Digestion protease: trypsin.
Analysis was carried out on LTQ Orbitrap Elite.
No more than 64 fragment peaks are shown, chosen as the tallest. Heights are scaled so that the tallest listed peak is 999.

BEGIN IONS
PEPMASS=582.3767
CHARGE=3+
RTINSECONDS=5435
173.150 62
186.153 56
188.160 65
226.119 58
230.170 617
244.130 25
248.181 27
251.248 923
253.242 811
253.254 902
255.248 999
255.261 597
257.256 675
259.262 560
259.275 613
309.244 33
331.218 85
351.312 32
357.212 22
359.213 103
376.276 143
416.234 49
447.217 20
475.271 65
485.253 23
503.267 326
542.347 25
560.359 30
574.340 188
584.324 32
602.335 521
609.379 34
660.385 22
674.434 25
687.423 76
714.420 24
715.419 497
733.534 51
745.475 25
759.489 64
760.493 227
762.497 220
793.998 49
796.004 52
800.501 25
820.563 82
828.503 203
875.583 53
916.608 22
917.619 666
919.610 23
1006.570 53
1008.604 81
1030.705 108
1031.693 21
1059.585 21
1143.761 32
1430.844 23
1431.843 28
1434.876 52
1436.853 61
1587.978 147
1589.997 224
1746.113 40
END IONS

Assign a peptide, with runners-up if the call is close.
(tmt)-EGSVIIPSK(tmt)K(tmt) (prob. 0.99)

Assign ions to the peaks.
226.119  int(GSV-H2O)
230.170  whole tag
244.130  int(GSV)
331.218  a1
357.212  int(GSVI)
359.213  b1
376.276  y1
416.234  b2
475.271  a3
485.253  b3-H2O
503.267  b3
542.347  int(PSK(tmt))
574.340  a4
584.324  b4-H2O
602.335  b4
687.423  a5
715.419  b5
733.534  y2
820.563  y3
828.503  b6
917.619  y4
1030.705  y5

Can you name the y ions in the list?
y1, y2, y3, y4 and y5.